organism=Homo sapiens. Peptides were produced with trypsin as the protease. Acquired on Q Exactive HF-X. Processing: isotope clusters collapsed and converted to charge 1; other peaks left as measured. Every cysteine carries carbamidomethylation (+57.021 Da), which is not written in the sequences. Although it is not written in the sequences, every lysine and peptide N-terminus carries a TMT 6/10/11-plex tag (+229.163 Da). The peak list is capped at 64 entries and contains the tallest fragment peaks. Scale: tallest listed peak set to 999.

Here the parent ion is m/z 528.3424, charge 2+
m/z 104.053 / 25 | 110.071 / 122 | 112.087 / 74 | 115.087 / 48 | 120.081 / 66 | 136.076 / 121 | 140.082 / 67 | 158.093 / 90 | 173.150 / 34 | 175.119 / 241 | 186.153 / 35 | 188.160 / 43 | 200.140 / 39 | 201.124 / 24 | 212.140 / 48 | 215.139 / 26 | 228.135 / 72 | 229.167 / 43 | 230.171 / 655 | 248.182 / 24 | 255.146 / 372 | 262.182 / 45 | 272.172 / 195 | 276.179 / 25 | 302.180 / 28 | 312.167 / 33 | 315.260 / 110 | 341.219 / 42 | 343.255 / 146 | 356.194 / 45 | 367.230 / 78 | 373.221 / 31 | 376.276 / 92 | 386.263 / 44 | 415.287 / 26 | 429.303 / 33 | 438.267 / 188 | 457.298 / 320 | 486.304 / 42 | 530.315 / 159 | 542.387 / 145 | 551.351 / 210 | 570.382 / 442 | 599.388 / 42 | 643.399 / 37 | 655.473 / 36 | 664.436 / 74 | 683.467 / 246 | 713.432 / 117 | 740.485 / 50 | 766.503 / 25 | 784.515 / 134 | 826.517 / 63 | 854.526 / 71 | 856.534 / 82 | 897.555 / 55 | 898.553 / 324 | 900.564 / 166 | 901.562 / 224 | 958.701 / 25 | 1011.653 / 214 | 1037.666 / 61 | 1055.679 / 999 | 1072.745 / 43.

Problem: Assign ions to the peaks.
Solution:
* 175.119 = y1 +R
* 272.172 = y2 +P
* 373.221 = y3 +T
* 486.304 = y4 +L
* 599.388 = y5 +L
* 713.432 = y6 +N
* 343.255 = b1 +L
* 457.298 = b2 +N
* 570.382 = b3 +L
* 683.467 = b4 +L
* 784.515 = b5 +T
* 158.093 = y1-NH3
* 255.146 = y2-NH3
* 356.194 = y3-NH3
* 766.503 = b5-H2O
* 315.260 = a1
* 429.303 = a2
* 542.387 = a3
* 655.473 = a4
* 1055.679 = prec
* 341.219 = int. NLL
* 112.087 = Imm-R-NH3
* 230.171 = intact tag

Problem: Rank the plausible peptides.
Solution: LNLLTPR - probable / INIITPR - unlikely
Mass alone cannot separate the I and L versions.

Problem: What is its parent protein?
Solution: Endoribonuclease Dicer (DICER1, Q9UPY3), residues 997 to 1003; number of other genes with the same peptide: 1.

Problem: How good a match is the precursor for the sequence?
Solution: m/z calculated: 528.3424. Resulting error: +0.1 ppm.

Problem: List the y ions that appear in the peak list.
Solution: y1, y2, y3, y4, y5 and y6.

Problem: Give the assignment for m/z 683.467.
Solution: The identity of the m/z 683.467 peak is b4: the first 4 residues (LNLL), charge 1+.